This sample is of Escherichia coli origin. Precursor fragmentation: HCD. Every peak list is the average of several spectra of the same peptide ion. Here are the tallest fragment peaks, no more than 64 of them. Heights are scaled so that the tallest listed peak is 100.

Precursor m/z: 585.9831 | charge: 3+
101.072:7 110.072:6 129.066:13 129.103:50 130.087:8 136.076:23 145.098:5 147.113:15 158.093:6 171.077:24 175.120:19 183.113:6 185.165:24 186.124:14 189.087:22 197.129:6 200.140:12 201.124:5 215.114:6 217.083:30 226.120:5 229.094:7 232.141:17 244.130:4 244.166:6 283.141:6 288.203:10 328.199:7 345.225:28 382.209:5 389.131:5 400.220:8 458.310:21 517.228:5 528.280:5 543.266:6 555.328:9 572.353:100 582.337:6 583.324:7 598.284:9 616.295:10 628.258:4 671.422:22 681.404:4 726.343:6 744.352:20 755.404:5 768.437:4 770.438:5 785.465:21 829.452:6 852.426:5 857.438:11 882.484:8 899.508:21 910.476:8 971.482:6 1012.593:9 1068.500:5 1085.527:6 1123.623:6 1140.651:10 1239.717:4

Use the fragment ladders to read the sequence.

With a charge of 3+, the precursor at m/z 585.9831 amounts to 1754.927 Da as a neutral molecule.

y ions: C-terminus first, starting mass water plus a proton (19.018):
y1 175.120: +156.102 = R
y2 232.141: +57.021 = G
y3 345.225: +113.084 = L/I
y4 458.310: +113.085 = L/I
y5 572.353: +114.043 = N
y6 671.422: +99.069 = V
y7 785.465: +114.043 = N
y8 899.508: +114.043 = N
y9 1012.593: +113.085 = L/I
y10 1140.651: +128.058 = Q
y11 1239.717: +99.066 = V
From: last y ion; to: whole peptide (MH+); difference: 516.22 = an unassigned stretch

b fragments, read from the N-terminus, starting with one proton (1.007):
b2 217.083: +216.076 = a gap that may be C + L/I, or D + T, or E + S (this step gives no order)
b4 389.131: +172.048 = a gap that may be D + G (this step gives no order)
b5 517.228: +128.097 = K
b6 616.295: +99.067 = V
b7 744.352: +128.057 = Q
b8 857.438: +113.086 = L/I
b9 971.482: +114.044 = N
b10 1085.527: +114.045 = N

Result: (216.076 Da)(172.048 Da)KVQLNNVNLLGR, incomplete where a mass is shown. Each L may be isoleucine.

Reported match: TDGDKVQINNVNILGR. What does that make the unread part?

Gap 216.076 -> TD (216.075)
Gap 172.048 -> GD (172.048)
Its calculated mass is 1754.928 Da, and the precursor gives 1754.927.

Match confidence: near certain
Peaks accounted for: {"175.120": "y1", "232.141": "y2", "345.225": "y3", "458.310": "y4", "572.353": "y5", "671.422": "y6", "785.465": "y7", "899.508": "y8", "1012.593": "y9", "1140.651": "y10", "1239.717": "y11", "770.438": "y14++", "217.083": "b2", "389.131": "b4", "517.228": "b5", "616.295": "b6", "744.352": "b7", "857.438": "b8", "971.482": "b9", "1085.527": "b10", "543.266": "b10++", "158.093": "y1-NH3", "215.114": "y2-NH3", "328.199": "y3-NH3", "555.328": "y5-NH3", "768.437": "y7-NH3", "882.484": "y8-NH3", "1123.623": "y10-NH3", "598.284": "b6-H2O", "726.343": "b7-H2O", "1068.500": "b10-NH3", "189.087": "a2", "829.452": "a8", "229.094": "int(NN)", "244.130": "int(DK)", "400.220": "int(GDKV)", "101.072": "Imm-Q"}